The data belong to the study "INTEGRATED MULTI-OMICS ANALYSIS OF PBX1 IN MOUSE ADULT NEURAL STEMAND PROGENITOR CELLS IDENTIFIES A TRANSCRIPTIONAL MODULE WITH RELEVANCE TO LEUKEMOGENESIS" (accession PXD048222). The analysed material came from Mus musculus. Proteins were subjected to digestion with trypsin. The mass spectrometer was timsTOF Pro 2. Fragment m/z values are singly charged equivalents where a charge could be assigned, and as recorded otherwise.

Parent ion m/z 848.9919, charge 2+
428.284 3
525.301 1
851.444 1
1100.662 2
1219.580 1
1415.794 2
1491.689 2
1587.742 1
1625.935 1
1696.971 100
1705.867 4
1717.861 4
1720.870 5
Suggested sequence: APLVGSPVHLGPSQPLK (confidence 60%)
Ion assignments:
1415.794,y(14)
1625.935,y(16)
525.301,b(6)
1696.971,p